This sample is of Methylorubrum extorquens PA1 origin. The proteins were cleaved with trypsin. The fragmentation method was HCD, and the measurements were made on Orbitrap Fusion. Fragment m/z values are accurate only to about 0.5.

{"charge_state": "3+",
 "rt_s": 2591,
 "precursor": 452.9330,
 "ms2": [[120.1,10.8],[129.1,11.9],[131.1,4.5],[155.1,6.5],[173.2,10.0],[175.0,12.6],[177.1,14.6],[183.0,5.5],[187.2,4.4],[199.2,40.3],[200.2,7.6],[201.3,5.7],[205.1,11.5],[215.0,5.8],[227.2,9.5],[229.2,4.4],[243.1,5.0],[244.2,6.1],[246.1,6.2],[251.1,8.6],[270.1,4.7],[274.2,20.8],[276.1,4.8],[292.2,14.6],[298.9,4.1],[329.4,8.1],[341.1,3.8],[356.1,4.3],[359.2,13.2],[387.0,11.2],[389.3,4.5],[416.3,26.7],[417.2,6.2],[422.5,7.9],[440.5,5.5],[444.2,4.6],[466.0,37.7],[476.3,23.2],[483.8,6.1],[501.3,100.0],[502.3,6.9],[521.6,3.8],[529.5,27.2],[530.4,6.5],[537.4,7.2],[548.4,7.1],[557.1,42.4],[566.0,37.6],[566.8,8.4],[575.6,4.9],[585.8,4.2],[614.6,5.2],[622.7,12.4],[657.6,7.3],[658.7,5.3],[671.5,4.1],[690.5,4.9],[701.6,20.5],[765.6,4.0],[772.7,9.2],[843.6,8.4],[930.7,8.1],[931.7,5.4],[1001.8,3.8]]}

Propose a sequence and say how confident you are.
IIEASADKLGIAR
Estimated probability: 99%

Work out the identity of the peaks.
{"y1": 175.0, "y2": 246.1, "y3": 359.2, "y4": 416.3, "y5": 529.5, "y6": 657.6, "y6²⁺": 329.4, "y7": 772.7, "y7²⁺": 387.0, "y8": 843.6, "y8²⁺": 422.5, "y9": 930.7, "y9²⁺": 466.0, "y10": 1001.8, "y10²⁺": 501.3, "y11²⁺": 566.0, "y12²⁺": 622.7, "b2": 227.2, "b3": 356.1, "y2-NH3": 229.2, "a2": 199.2, "y4 isotope": 417.2, "y5 isotope": 530.4, "y9 isotope": 931.7}

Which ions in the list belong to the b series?
b2 and b3.

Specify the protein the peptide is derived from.
Beta-ketoacyl-[acyl-carrier-protein] synthase III (fabH, A0A1S1P7V4), residues 259 to 271.

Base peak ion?
Identity of m/z 501.3: y10²⁺ - the last 10 residues (ASADKLGIAR), charge 2+.

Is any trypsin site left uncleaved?
Missed cleavages: 1; C-terminal to K8.